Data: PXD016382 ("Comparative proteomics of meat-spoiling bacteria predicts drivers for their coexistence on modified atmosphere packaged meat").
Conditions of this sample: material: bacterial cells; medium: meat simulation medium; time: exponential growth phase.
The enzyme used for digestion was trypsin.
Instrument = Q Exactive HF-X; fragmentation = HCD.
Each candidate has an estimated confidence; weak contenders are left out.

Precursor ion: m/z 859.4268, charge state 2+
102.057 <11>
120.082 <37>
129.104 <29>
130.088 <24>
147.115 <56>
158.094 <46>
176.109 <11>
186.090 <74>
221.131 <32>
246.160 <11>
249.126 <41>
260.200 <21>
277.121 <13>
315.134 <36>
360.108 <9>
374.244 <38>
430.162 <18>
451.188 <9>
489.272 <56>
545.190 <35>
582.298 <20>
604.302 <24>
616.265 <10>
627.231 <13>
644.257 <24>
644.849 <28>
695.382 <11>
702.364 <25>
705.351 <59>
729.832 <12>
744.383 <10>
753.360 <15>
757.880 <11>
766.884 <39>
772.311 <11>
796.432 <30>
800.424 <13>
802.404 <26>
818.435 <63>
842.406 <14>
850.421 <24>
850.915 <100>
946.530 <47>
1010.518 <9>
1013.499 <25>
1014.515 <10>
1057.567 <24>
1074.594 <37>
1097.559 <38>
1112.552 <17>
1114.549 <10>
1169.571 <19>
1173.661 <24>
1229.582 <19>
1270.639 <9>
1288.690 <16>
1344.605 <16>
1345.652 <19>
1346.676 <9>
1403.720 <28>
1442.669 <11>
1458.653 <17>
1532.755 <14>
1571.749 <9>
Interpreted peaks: 102.057 (imm. E) | 129.104 (y(1)-H2O+) | 130.088 (y(1)-NH3+) | 147.115 (y(1)+) | 158.094 (a(2)+) | 186.090 (b(2)+) | 260.200 (y(2)+) | 315.134 (b(3)+) | 360.108 (int EDD) | 374.244 (y(3)+) | 430.162 (b(4)+) | 489.272 (y(4)+) | 545.190 (b(5)+) | 604.302 (y(5)+) | 616.265 (a(6)+) | 627.231 (b(6)-NH3+) | 644.257 (b(6)+) | 644.849 (y(11)++) | 702.364 (y(12)++) | 705.351 (y(6)+) | 729.832 (b(13)++) | 757.880 (y(13)-H2O++) | 766.884 (y(13)++) | 800.424 (y(7)-H2O+) | 802.404 (y(14)++) | 818.435 (y(7)+) | 850.421 (parent-H2O++) | 850.915 (parent-NH3++) | 946.530 (y(8)+) | 1013.499 (b(9)+) | 1057.567 (y(9)-NH3+) | 1074.594 (y(9)+) | 1114.549 (b(10)+) | 1173.661 (y(10)+) | 1229.582 (b(11)+) | 1288.690 (y(11)+) | 1344.605 (b(12)+) | 1403.720 (y(12)+) | 1458.653 (b(13)+) | 1532.755 (y(13)+) | 1571.749 (b(14)+)
Best hit: NAEDDVQKLTDDNIK, probability 0.99
PTMs: none
Formula: C70H116N20O30
Mass error: +13.0 ppm
Share of listed intensity explained: 75%
Bonds covered: 14 of 14
Neutral mass: 1716.839 Da